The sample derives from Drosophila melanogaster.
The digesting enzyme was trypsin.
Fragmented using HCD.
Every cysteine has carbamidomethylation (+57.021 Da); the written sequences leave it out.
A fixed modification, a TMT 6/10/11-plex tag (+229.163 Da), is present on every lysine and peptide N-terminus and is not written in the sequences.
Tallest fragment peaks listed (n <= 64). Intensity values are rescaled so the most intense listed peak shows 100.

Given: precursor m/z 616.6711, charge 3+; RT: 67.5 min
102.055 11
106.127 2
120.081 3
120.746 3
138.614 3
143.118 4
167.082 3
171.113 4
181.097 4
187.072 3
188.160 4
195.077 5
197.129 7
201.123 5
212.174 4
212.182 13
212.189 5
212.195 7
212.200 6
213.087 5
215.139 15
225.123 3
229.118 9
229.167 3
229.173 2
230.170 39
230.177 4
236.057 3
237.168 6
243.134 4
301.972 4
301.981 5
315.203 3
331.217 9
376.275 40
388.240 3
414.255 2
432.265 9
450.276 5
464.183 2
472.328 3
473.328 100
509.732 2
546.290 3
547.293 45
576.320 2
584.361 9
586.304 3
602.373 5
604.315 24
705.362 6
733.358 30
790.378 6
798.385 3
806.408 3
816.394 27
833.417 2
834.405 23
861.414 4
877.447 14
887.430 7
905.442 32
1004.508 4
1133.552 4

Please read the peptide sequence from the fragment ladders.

Neutral mass 1846.991 Da (precursor m/z 616.6711, 3+).

The y ions, taken from the C-terminus, build up from water plus a proton (19.018):
y1 376.275: +357.257 = K(+229.16)
y2 473.328: +97.053 = P
y3 602.373: +129.045 = E
From: last y ion; to: whole peptide (MH+); difference: 1245.63 = a stretch of undetermined residues

b fragments, read from the N-terminus, starting with one proton (1.007):
b1 331.217: +330.210 = T with the terminal +229.16
b2 432.265: +101.048 = T
b3 547.293: +115.028 = tentatively D
b4 604.315: +57.022 = G
b5 733.358: +129.043 = E
b6 834.405: +101.047 = T
b7 905.442: +71.037 = A
b8 1004.508: +99.066 = V
b9 1133.552: +129.044 = E

b 1133.552 plus y 602.373 differs from the neutral mass plus two protons by 113.08 = L/I

Partial sequence: TT<gap 115.028>GETAVELEPK. L is written for L/I.

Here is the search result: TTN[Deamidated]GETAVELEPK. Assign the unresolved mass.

The gap of 115.028 is N[Deamidated], calculated 115.027.
Calculated mass 1846.993 Da; observed 1846.991 Da.

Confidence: almost certain, 99%
Peaks accounted for: imm E 102.055; internal AV-CO 143.118; internal AV 171.113; internal GE 187.072; internal VE-CO 201.123; internal EL-CO 215.139; internal EL-H2O 225.123; internal VE 229.118; cleaved tag 230.170; y2++ 237.168; internal EL 243.134; b1 331.217; y1 376.275; b2-H2O 414.255; b2 432.265; y2 473.328; b3 547.293; a4 576.320; y3-H2O 584.361; b4-H2O 586.304; y3 602.373; b4 604.315; a5 705.362; b5 733.358; a6 806.408; b6-H2O 816.394; b6 834.405; a7 877.447; b7-H2O 887.430; b7 905.442; b8 1004.508; b9 1133.552